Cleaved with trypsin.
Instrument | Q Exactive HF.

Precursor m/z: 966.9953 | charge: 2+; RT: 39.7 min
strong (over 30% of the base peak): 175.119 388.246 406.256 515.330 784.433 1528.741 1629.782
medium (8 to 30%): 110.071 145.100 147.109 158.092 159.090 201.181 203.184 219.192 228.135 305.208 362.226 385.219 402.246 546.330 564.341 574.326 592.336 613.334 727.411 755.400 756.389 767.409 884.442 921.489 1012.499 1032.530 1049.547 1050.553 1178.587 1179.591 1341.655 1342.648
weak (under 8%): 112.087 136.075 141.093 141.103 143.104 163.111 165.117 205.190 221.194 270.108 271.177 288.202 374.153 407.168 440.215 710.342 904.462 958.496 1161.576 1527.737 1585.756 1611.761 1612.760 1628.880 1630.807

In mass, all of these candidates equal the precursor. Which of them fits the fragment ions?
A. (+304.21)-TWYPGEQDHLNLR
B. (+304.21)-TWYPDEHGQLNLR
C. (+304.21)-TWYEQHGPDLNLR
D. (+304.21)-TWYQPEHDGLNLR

The answer is C.

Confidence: near certain, 99%
Peak labels: y4 (515.33), y7 (784.43), y1 (175.12), b1 (406.26), Imm-H (110.07), y8 (921.49), y6 (727.41), b2 (592.34), y10 iso1 (1179.59), y9 iso1 (1050.55), b4 (884.44), a2 (564.34), y9 (1049.55), b5 (1012.50), Imm-W (159.09), b3 (755.40), y9-17 (1032.53), y10 (1178.59), y11 (1341.66), y7-17 (767.41), y3 (402.25), y3-17 (385.22), int. LN (228.14), y1-17 (158.09), b2-18 (574.33), y5-17 (613.33), int. GPD (270.11), y2-17 (271.18), y8-17 (904.46), y2 (288.20), y12 (1527.74), Imm-Y (136.08), int. HGPD (407.17), y10-17 (1161.58), p-17(2+) (958.50), Imm-R-17 (112.09), int. PDLN (440.22)